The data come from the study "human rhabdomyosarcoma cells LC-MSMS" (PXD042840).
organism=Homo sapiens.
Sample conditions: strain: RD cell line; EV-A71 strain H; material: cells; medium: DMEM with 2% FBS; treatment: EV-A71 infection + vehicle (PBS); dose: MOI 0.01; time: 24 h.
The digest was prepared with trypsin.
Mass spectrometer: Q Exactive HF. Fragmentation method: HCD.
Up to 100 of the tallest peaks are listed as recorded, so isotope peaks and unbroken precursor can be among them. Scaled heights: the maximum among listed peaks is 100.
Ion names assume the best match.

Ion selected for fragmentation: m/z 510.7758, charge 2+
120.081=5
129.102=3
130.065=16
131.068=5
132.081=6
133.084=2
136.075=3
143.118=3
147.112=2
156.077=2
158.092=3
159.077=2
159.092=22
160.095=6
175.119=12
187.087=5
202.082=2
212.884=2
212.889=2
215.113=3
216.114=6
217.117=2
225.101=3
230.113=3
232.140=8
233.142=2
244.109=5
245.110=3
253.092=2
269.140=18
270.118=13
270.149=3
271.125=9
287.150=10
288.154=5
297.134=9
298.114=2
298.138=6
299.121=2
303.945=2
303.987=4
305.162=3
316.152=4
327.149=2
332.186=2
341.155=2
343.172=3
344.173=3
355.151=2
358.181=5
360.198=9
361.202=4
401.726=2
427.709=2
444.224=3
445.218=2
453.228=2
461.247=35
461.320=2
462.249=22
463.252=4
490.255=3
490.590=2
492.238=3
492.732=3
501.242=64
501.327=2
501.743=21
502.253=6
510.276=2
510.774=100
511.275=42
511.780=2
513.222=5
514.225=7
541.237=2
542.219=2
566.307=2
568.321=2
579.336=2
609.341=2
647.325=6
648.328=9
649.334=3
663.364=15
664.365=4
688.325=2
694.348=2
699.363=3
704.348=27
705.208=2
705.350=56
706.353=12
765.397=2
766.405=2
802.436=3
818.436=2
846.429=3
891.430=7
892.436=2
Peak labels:
y1+: 175.119
y3+: 453.228
y4+: 566.307
y5+: 663.364
y5++: 332.186
b2+: 202.082
b3+: 358.181
b5+: 568.321
b6+: 699.363
b7+: 846.429
y1-NH3+: 158.092
y2-NH3+: 305.162
y6-NH3+: 802.436
y6-NH3++: 401.726
b3-NH3+: 341.155
a7+: 818.436
precursor++: 510.774
imm(F): 120.081
precursor++ M+1: 511.275
precursor++ M+2: 511.780
y5+ M+1: 664.365
Top candidate: SNRPIMFR (85%)
Formula: C44H73N15O11S; Monoisotopic mass: 1019.5335 Da; Error: +3.5 ppm; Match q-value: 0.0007; Protein: Ras GTPase-activating protein-binding protein 1 (G3BP1, Q13283); Residues: 396-403; Organism: Homo sapiens; Neutral mass: 1019.537 Da; Cleavage: one end was not made by the enzyme; Order taken from the database: S1-N2